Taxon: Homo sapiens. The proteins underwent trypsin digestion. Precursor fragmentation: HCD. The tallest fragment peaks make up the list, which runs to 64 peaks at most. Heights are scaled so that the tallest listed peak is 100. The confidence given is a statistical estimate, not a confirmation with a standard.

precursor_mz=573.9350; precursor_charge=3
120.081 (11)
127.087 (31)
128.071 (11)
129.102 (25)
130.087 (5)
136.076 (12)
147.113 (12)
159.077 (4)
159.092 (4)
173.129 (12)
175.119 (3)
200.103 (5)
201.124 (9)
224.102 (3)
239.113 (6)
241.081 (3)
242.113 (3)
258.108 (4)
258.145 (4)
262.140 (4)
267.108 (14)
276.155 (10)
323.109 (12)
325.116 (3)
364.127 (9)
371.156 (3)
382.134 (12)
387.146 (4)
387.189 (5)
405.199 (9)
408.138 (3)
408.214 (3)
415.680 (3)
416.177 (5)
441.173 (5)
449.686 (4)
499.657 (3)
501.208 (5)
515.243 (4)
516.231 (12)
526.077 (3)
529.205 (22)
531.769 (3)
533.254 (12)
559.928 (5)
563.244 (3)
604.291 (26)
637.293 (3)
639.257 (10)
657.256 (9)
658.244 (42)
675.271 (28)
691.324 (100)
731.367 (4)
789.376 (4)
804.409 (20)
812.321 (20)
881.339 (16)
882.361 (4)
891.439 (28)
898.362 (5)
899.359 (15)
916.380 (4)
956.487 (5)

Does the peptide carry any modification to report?
Yes, list carbamylation on K6.

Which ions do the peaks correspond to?
- 147.113: y1
- 276.155: y2
- 405.199: y3
- 533.254: y4
- 604.291: y5
- 691.324: y6
- 804.409: y7
- 891.439: y8
- 531.769: y9^2+
- 267.108: b2
- 382.134: b3
- 529.205: b4
- 658.244: b5
- 916.380: b7
- 515.243: b8^2+
- 129.102: y1-H2O
- 130.087: y1-NH3
- 258.145: y2-H2O
- 387.189: y3-H2O
- 516.231: y4-NH3
- 364.127: b3-H2O
- 812.321: b6-NH3
- 898.362: b7-H2O
- 899.359: b7-NH3
- 449.686: b7-H2O^2+
- 239.113: a2
- 501.208: a4
- 159.077: SA internal
- 173.129: SL-CO internal
- 200.103: AQ internal
- 201.124: SL internal
- 258.108: QE internal
- 416.177: SAQE internal
- 563.244: DFEK(carb) internal
- 120.081: Imm-F

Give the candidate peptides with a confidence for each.
- HEDFEK(carb)SLSAQEEK	firm